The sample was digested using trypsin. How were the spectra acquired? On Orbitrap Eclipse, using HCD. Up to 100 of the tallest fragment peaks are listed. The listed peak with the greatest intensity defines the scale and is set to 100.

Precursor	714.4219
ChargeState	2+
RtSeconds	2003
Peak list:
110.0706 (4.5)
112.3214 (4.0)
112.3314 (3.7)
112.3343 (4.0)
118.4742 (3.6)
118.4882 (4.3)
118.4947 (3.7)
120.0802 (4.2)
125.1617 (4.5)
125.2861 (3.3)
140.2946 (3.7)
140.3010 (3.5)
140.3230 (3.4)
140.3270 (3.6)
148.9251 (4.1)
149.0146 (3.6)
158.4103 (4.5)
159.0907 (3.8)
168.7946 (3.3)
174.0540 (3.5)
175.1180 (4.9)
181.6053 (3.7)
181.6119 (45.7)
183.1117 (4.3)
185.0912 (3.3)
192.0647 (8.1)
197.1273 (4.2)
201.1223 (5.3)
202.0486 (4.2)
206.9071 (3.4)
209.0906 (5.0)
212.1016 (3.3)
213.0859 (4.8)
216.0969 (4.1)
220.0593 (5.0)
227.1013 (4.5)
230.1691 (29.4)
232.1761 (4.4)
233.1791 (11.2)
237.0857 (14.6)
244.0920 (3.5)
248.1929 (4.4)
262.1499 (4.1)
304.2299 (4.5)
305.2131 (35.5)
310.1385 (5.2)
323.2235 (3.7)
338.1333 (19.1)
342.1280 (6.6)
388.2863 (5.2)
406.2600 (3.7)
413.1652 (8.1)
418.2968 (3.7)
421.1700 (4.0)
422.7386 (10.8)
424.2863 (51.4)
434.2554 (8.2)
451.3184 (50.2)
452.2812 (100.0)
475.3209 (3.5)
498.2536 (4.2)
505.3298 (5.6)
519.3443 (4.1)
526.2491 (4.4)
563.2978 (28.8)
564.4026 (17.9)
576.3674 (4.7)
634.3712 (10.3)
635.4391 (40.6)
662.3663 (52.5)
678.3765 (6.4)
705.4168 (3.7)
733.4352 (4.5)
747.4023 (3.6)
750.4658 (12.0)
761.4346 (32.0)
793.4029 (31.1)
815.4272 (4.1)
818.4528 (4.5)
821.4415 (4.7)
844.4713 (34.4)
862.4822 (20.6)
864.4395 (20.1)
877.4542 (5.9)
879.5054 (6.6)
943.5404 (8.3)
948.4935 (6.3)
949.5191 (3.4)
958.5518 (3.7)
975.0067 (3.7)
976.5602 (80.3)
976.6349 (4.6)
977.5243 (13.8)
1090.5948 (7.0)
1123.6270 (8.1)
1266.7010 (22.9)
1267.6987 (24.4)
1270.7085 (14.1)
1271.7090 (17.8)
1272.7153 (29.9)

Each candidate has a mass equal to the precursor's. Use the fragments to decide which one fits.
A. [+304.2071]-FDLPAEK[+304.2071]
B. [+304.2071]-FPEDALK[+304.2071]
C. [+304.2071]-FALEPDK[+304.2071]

Choice B, [+304.2071]-FPEDALK[+304.2071].

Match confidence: 0.99
Peak identities: 120.0802 = imm. F, 305.2131 = whole tag, 342.1280 = int. PED, 413.1652 = int. PEDA, 424.2863 = a1, 451.3184 = y1, 452.2812 = b1, 526.2491 = int. PEDAL, 564.4026 = y2, 635.4391 = y3, 678.3765 = b3, 705.4168 = precursor-H2O++, 733.4352 = y4-NH3, 750.4658 = y4, 793.4029 = b4, 862.4822 = y5-NH3, 864.4395 = b5, 879.5054 = y5, 958.5518 = y6-H2O, 976.5602 = y6, 977.5243 = b6